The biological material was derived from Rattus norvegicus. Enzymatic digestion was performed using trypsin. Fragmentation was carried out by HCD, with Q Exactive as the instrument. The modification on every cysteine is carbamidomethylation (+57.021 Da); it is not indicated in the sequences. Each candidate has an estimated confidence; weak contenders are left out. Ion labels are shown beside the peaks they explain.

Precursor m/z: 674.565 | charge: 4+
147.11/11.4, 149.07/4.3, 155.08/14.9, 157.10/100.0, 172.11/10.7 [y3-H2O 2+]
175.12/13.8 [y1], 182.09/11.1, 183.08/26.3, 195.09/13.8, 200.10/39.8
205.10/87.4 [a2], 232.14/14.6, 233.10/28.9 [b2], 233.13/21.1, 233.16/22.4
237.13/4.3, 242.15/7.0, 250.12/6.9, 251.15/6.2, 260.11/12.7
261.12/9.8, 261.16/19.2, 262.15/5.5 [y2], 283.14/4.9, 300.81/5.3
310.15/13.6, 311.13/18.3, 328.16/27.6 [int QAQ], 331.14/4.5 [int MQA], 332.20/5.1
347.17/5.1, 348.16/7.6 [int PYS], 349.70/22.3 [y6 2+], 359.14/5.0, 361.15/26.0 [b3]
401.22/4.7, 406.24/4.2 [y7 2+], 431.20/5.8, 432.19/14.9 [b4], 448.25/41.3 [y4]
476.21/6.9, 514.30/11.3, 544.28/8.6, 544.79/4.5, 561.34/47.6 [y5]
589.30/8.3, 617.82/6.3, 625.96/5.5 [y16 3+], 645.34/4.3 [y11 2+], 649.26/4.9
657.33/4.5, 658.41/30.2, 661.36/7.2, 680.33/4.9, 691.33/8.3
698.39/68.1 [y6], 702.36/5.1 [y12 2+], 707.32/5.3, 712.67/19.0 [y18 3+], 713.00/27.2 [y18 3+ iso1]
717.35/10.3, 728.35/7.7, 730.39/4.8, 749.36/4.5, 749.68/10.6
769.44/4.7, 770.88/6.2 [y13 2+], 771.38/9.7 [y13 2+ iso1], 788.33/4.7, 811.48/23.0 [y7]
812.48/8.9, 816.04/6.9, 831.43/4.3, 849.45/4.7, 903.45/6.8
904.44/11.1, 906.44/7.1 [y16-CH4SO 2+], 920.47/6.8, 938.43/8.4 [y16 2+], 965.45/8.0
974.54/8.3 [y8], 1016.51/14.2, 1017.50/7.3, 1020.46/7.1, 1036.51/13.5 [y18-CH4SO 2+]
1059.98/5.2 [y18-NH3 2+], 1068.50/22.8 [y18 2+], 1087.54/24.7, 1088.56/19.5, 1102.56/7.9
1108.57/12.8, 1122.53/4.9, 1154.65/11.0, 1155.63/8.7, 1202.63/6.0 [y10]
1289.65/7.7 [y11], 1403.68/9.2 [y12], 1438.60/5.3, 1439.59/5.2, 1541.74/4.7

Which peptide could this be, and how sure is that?
TMQAQPYSTM[Oxidation]HNSNNYLHLSVSR, probability 99%